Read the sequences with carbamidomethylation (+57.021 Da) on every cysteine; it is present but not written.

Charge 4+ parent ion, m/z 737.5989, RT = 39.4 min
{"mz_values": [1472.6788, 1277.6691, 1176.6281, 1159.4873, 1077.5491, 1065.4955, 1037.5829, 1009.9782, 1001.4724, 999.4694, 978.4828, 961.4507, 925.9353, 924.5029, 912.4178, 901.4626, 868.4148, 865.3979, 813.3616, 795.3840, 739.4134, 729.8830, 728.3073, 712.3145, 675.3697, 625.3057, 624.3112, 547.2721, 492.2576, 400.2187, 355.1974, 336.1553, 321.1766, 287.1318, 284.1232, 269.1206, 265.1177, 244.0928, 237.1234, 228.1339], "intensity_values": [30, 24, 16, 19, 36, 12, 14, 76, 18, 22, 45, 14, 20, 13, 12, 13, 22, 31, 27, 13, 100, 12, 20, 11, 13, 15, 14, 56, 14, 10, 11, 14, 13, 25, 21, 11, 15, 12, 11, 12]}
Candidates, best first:
  TANIDQGTQPADFLCEREPEKPESSK	90%
Mods: only the fixed ones | Elemental formula: C123H195N35O47S | Precursor error: -0.0 ppm | Bond coverage: 10 of 25 | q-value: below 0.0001 | Organism: Ovis aries | Precursor neutral mass: 2946.366 Da
Explained peaks:
321.1766: y3 +SSK
547.2721: y5 +PE
675.3697: y6 +K
901.4626: y8 +PE
868.4148: y14 2+
925.9353: y15 2+ +D
961.4507: y16 2+ +A
1009.9782: y17 2+ +P
287.1318: b3 +TAN
400.2187: b4 +I
1001.4724: y17-NH3 2+
1065.4955: y18-NH3 2+
269.1206: b3-H2O
228.1339: internal NI
244.0928: internal DQ
284.1232: internal PAD
355.1974: internal PEK

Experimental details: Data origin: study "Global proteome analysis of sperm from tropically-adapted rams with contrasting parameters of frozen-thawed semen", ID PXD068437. The origin of the sample is Ovis aries. Conditions of this sample: strain: hair sheep. Digestion protease: trypsin. The experiment used Q Exactive Plus as its mass spectrometer.